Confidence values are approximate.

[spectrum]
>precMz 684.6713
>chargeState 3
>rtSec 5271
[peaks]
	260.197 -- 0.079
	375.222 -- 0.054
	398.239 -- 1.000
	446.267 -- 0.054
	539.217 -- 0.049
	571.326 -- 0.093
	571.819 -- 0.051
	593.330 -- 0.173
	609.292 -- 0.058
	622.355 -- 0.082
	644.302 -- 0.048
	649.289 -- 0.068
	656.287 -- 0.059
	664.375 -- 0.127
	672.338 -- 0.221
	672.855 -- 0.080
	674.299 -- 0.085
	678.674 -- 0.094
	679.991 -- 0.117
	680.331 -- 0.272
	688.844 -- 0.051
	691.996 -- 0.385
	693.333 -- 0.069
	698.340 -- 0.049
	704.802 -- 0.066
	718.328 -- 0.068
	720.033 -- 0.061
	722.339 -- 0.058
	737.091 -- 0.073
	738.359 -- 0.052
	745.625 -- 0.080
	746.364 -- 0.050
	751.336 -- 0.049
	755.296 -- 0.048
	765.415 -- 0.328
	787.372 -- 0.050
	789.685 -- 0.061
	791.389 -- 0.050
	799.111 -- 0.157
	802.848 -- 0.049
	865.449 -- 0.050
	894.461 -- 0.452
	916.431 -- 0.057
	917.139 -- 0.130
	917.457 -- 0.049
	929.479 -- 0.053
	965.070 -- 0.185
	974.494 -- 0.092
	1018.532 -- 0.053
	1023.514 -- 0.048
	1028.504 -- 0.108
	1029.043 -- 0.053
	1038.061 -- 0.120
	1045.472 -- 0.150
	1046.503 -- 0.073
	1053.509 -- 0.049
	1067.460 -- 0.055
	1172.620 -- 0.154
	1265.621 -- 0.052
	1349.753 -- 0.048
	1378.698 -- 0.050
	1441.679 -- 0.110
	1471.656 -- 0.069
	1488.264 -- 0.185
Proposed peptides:
* ESQTEVLEEIETAFADLK, 99%
PTMs: none
Formula: C89H142N20O35
Share of listed intensity explained: 28%
Backbone bonds with an ion: 11 of 17
Order not fixed by the main ion series: E1-V6, L17-K18
Fragment matches: {"260.197": "y2 +LK", "375.222": "y3 +D", "446.267": "y4 +A", "593.330": "y5 +F", "664.375": "y6 +A", "765.415": "y7 +T", "894.461": "y8 +E", "1265.621": "y11 +EEI", "1378.698": "y12 +L", "674.299": "b6", "787.372": "b7 +L", "916.431": "b8 +E", "1045.472": "b9 +E", "656.287": "b6-H2O", "1441.679": "b13-H2O", "678.674": "parent-H2O 3+"}

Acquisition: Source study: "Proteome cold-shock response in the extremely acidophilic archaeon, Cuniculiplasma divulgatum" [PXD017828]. The sample originates from Cuniculiplasma divulgatum. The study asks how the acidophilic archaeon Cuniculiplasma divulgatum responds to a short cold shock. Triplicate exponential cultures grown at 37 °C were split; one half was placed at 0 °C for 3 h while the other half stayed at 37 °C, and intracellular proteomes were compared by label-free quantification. Digest: trypsin.